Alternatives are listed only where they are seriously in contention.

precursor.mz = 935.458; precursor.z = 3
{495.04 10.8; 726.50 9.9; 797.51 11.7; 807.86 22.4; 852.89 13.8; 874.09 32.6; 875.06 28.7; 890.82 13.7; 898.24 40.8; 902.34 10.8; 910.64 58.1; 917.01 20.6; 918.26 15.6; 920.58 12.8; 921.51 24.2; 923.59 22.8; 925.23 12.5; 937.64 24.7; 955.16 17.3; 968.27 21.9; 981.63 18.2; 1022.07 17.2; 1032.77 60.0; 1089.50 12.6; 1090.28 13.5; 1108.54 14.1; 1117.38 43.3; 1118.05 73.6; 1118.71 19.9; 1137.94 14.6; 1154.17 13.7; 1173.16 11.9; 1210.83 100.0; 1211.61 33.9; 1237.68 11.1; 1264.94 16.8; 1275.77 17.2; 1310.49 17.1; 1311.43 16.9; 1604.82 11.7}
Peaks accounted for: y6 = 726.50 | y7 = 797.51 | y23+++ = 874.09 | y24+++ = 898.24 | y8 or y16++ = 910.64 | y17++ = 968.27 | y9 = 981.63 | y18++ = 1032.77 | y19++ = 1089.50 | b20++ or y20-H2O++ = 1108.54 | y20++ = 1117.38 | b21++ = 1173.16 | y21++ = 1210.83 | b23++ = 1264.94 | y23++ = 1310.49
Shortlist: {"IAAEWGLEDTDTKETYALAHELAEK": "99%"}
Modifications: none
Molecular formula: C124H190N30O44
Calculated mass: 2803.3552 Da
Share of listed intensity explained: 49%
Bond coverage: 12 of 24
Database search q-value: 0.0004

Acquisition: Species: Eubacterium maltosivorans. Eubacterium maltosivorans, a human intestinal acetogen, was grown on lactate plus acetate, on H2/CO2, or on glucose to find proteins involved in lactate use and in the Wood-Ljungdahl pathway. Cell proteomes from each growth condition (three biological replicates each) were compared. Conditions of this sample: material: cells; time: late exponential phase. The digest was prepared with trypsin. Instrument used: LTQ Orbitrap. Fragmentation used: CID. Low-resolution MS/MS; allow 0.5 m/z on fragment masses.